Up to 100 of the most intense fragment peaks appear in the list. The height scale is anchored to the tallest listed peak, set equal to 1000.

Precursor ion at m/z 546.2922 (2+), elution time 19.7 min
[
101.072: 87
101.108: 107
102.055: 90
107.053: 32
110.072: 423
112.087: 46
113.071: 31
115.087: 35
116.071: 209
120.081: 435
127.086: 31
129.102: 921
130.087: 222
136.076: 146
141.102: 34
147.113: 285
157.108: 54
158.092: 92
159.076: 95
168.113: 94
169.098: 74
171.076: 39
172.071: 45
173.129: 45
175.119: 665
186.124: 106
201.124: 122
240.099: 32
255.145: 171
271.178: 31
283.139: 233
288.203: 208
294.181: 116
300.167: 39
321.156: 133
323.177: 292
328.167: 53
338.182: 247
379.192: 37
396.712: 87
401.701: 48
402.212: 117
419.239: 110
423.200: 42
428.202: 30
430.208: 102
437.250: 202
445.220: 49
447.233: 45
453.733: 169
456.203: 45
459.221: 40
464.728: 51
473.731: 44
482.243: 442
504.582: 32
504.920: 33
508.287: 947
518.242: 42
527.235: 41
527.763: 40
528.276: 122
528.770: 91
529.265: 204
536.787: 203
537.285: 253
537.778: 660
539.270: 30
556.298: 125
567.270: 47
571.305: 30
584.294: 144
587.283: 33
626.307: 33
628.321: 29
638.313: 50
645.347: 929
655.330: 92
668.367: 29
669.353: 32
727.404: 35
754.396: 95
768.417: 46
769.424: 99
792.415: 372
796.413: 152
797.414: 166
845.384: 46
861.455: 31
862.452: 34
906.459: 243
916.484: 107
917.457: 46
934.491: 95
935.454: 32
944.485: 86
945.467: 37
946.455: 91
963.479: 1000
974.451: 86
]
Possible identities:
#1 KGNFHAVYR (0.99)
Formula: C50H74N16O12; Precursor mass error: +2.4 ppm; Share of listed intensity explained: 64%; Backbone bonds with an ion: 8 of 8; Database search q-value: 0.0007; Residues the ladder does not order: none
Peaks accounted for: 101.108 [a1+] | 110.072 [immonium H] | 112.087 [immonium R-NH3] | 120.081 [immonium F] | 136.076 [immonium Y] | 157.108 [y1-H2O+] | 158.092 [y1-NH3+] | 168.113 [b2-H2O+] | 169.098 [b2-NH3+] | 172.071 [int GN] | 175.119 [y1+] | 186.124 [b2+] | 283.139 [b3-NH3+] | 300.167 [b3+] | 321.156 [y2-NH3+] | 323.177 [y5++] | 328.167 [b6++] | 338.182 [y2+] | 396.712 [y6++] | 419.239 [y3-H2O+] | 430.208 [b4-NH3+] | 437.250 [y3+] | 445.220 [y7-NH3++] | 447.233 [b4+] | 453.733 [y7++] | 473.731 [y8-NH3++] | 482.243 [y8++] | 508.287 [y4+] | 537.285 [p-H2O++] | 537.778 [p-NH3++] | 556.298 [a5+] | 567.270 [b5-NH3+] | 584.294 [b5+] | 628.321 [y5-NH3+] | 645.347 [y5+] | 655.330 [b6+] | 754.396 [b7+] | 792.415 [y6+] | 906.459 [y7+] | 917.457 [b8+] | 946.455 [y8-NH3+] | 963.479 [y8+]

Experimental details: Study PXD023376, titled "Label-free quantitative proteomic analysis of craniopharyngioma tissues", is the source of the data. Derived from Homo sapiens. Conditions of this sample: material: tumor tissue; clinical group: papillary craniopharyngioma. Protease used: trypsin. Spectra were recorded on Q Exactive Plus using HCD fragmentation.